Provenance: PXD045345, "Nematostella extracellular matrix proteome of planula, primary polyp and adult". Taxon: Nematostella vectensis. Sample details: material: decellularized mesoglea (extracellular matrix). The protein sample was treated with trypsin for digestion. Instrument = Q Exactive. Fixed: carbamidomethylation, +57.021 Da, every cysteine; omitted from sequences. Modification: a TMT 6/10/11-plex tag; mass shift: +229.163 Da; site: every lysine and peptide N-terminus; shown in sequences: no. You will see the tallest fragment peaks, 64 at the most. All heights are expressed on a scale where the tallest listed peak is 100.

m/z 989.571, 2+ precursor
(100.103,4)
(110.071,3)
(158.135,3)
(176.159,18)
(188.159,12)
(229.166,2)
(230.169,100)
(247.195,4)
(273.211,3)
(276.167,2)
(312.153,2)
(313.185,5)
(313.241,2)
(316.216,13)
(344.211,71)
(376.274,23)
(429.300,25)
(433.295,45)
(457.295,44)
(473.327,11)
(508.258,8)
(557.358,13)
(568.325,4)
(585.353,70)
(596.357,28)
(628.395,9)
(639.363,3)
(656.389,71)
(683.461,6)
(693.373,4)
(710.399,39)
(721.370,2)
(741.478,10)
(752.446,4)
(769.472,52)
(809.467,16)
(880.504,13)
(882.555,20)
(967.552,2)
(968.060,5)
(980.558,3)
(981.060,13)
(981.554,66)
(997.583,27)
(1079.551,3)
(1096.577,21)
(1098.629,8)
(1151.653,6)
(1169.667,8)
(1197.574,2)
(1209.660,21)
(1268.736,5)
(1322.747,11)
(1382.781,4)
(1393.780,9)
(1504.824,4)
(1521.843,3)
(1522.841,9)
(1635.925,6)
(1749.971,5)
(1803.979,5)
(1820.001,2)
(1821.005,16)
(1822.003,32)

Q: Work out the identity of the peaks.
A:
y1 +K: 376.274
y2 +G: 433.295
y3 +Y: 596.357
y4 +N: 710.399
y5 +V: 809.467
y6 +A: 880.504
y7 +T: 981.554
y8 +D: 1096.577
y9 +I: 1209.660
y10 +I: 1322.747
y11 +A: 1393.780
y12 +Q: 1521.843
b1 +N: 344.211
b2 +L: 457.295
b3 +Q: 585.353
b4 +A: 656.389
b5 +I: 769.472
b6 +I: 882.555
b7 +D: 997.583
b8 +T: 1098.629
b9 +A: 1169.667
b10 +V: 1268.736
b11 +N: 1382.781
y4-17: 693.373
y8-17: 1079.551
y12-17: 1504.824
b3-17: 568.325
b4-17: 639.363
b5-17: 752.446
b9-18: 1151.653
a1: 316.216
a2: 429.300
a3: 557.358
a4: 628.395
a5: 741.478
parent-18^2+: 980.558
parent-17^2+: 981.060
internal-LQA: 313.185
tag ion: 230.169

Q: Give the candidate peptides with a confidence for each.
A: {"NLQAIIDTAVNYGK": "very strong, 99%"}

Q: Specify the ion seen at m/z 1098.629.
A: m/z 1098.629 is due to b8, that is, the first 8 residues (NLQAIIDT), charge 1+.

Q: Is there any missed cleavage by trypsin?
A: Missed sites: 0.